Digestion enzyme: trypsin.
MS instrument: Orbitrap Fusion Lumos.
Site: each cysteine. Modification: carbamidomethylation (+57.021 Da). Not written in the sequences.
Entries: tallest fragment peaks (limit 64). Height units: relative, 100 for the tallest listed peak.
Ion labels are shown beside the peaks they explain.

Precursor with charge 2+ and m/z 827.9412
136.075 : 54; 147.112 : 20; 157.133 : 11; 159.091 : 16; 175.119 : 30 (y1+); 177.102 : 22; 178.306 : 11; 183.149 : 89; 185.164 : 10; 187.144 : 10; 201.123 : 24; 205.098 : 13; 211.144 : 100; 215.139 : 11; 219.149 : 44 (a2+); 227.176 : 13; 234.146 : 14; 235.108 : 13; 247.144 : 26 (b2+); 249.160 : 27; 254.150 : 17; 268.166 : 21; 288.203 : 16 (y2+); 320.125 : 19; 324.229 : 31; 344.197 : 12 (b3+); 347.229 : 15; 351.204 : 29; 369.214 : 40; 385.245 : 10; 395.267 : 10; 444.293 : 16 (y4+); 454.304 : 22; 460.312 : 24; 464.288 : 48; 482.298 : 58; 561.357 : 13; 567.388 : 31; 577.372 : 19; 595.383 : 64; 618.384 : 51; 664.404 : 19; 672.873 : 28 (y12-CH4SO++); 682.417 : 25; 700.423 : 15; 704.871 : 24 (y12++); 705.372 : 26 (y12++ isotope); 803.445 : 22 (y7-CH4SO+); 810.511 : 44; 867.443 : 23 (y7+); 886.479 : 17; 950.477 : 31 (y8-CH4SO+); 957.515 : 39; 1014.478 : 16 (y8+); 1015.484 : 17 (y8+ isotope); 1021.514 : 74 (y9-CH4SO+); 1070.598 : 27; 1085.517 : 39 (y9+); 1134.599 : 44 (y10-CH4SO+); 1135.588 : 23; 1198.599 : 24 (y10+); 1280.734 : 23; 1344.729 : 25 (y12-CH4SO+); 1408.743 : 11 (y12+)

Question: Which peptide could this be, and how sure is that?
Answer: VFPLLAM(+15.99)EM(+15.99)FGVIR (99%)

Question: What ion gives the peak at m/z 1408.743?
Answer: The annotation at m/z 1408.743 is y12+, which stands for the last 12 residues (PLLAMEMFGVIR), charge 1+.

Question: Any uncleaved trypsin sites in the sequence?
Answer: No site was missed.